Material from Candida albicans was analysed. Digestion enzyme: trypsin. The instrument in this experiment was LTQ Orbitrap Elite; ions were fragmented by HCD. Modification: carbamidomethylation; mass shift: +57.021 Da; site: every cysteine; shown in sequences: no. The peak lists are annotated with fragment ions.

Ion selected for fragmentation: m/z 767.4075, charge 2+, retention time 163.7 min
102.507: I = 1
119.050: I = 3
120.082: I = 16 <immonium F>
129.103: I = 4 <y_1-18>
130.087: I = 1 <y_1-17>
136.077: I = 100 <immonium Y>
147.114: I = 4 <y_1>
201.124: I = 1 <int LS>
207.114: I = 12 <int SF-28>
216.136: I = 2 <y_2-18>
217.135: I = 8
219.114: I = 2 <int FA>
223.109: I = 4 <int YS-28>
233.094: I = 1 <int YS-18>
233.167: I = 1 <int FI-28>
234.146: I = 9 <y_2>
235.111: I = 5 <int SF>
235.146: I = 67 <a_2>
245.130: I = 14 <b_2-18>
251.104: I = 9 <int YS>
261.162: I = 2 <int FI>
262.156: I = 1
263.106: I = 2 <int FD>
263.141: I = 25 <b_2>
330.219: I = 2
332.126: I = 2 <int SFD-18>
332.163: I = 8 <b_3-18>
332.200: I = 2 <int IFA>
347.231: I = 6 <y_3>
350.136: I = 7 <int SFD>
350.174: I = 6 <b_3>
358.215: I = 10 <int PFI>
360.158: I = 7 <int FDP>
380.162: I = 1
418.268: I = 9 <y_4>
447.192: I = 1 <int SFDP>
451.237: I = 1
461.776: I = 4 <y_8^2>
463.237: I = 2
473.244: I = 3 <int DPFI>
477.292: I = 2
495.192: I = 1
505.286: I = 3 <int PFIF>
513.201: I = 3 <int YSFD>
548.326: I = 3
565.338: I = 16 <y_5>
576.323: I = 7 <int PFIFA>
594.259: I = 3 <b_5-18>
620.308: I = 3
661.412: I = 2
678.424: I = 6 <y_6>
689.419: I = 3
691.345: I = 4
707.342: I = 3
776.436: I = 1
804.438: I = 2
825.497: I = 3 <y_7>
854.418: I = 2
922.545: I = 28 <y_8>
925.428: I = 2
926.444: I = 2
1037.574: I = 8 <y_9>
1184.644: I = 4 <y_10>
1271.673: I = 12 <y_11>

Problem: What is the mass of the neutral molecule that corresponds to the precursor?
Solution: Subtract 1.00728 from the m/z and multiply the result by 2: 1532.800 Da.

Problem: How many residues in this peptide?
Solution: Residues: 13.

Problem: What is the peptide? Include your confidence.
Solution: VYSFDPFIFALSK
Confidence: confident

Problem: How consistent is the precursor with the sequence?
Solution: Referenced to the computed m/z of 767.4030, the error is +5.8 ppm.

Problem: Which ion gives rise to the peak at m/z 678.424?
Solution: The m/z 678.424 peak is y_6, meaning the last 6 residues (IFALSK), charge 1+.

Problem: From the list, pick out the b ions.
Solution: b2 and b3.